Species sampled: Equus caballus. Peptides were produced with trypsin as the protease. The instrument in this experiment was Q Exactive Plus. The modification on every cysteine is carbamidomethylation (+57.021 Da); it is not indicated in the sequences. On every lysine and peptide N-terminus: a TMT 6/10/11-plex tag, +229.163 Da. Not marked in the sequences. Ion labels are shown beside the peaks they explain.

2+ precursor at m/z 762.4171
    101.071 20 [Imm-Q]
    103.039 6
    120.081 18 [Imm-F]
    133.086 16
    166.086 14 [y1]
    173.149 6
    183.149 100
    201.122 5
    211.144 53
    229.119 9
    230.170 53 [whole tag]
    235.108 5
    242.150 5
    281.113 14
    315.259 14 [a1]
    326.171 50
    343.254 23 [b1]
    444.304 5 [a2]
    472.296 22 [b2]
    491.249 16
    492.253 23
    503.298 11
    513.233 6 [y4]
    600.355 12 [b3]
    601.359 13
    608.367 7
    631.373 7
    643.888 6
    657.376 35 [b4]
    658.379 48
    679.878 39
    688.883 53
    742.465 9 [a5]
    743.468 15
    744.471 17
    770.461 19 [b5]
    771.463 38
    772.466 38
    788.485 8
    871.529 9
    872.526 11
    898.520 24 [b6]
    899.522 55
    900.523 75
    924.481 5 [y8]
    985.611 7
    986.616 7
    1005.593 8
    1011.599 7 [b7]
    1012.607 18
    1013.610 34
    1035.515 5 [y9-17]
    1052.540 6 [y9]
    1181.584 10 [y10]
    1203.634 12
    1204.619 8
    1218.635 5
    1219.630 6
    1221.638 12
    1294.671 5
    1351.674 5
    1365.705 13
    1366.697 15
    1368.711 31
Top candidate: LEQGIQLPLDF plus a sodium ion in place of a proton (+21.982 Da), site not determined
Chance of being right: 0.90
Runners-up: nothing close
Protein match: Parotid secretory protein (Q0PMN3)
Species: Equus caballus
Measured neutral mass: 1522.820 Da